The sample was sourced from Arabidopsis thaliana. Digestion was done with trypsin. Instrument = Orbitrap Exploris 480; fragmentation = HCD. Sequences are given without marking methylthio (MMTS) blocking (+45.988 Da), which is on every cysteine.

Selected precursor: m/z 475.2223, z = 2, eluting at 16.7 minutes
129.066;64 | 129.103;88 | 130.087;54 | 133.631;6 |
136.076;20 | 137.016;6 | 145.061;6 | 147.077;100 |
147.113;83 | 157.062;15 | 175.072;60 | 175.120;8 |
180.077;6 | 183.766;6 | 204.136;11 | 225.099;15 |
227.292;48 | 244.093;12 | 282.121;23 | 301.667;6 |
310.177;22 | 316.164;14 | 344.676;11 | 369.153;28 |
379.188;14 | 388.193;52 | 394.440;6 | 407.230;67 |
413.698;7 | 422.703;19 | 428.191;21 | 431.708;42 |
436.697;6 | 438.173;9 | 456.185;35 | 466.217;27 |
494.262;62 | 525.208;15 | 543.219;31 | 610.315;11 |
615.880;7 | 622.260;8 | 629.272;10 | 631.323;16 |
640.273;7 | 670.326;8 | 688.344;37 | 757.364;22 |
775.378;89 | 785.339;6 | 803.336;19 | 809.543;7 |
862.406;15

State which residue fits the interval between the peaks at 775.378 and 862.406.
Delta = 87.028; match: serine (S) (residue mass 87.032).

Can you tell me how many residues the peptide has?
9 residues in total.

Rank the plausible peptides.
SSSGHSPYK
Est. probability: 99%

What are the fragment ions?
147.077 (a2), 775.378 (y7), 129.103 (y1-H2O), 147.113 (y1), 407.230 (y3), 494.262 (y4), 175.072 (b2), 130.087 (y1-NH3), 388.193 (y7^2), 431.708 (y8^2), 688.344 (y6), 456.185 (b5), 543.219 (b6), 369.153 (SSGH internal), 466.217 (p-H2O^2), 282.121 (SGH internal), 310.177 (y2), 757.364 (y7-H2O), 428.191 (a5), 136.076 (Y immonium), 422.703 (y8-H2O^2), 803.336 (b8), 631.323 (y5), 225.099 (HS internal), 157.062 (b2-H2O), 862.406 (y8), 525.208 (b6-H2O), 379.188 (y7-H2O^2), 316.164 (y5^2), 244.093 (b3-H2O), 344.676 (y6^2), 438.173 (b5-H2O), 670.326 (y6-H2O), 622.260 (b7-H2O), 640.273 (b7), 145.061 (SG internal)

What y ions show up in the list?
y1, y2, y3, y4, y5, y6, y7 and y8.

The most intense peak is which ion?
Identity of m/z 147.077: a2 - the first 2 residues (SS), charge 1+, minus CO.